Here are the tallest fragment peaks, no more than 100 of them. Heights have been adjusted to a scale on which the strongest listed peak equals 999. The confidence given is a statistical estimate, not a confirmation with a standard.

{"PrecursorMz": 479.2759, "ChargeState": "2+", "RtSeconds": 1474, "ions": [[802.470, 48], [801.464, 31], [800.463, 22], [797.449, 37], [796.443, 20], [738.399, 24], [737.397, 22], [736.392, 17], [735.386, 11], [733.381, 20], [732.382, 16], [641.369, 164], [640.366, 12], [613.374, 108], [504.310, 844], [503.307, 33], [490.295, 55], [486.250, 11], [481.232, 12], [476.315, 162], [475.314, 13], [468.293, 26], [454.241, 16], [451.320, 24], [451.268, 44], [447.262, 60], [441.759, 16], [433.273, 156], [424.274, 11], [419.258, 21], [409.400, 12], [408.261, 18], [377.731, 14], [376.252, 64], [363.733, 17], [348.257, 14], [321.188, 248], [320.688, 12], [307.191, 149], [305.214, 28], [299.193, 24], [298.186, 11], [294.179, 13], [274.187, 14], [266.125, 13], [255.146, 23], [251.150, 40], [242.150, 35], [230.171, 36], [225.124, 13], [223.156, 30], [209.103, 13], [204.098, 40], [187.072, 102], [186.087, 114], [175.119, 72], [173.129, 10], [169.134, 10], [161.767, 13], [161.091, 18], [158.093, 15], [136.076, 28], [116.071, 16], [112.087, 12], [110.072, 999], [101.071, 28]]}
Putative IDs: {"(+304.21)-AGAHLQG": "95%"}
Molecular formula: C35[13C]7H69N11[15N]2O12 | Share of listed intensity explained: 74% | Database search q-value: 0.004 | Species: Homo sapiens | Measured neutral mass: 956.537 Da | Peptide ends: one end was not made by the enzyme
Fragment matches: y2 at 204.098 | y4 at 454.241 | b1 at 376.252 | b2 at 433.273 | b3 at 504.310 | b4 at 641.369 | b4^2 at 321.188 | b5^2 at 377.731 | b6^2 at 441.759 | y2-H2O at 186.087 | y2-NH3 at 187.072 | a1 at 348.257 | a3 at 476.315 | a4 at 613.374 | internal AH at 209.103 | internal HL-CO at 223.156 | internal LQ at 242.150 | internal HL at 251.150 | internal GAH at 266.125 | imm. Q at 101.071 | imm. H at 110.072 | tag ion at 305.214

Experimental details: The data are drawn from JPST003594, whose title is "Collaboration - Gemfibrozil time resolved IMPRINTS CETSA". Sample origin: Homo sapiens. Conditions of this sample: strain: PC3; fraction: 5. Peptides were generated by digestion with trypsin. Fragment spectra were generated by HCD and measured on Q Exactive.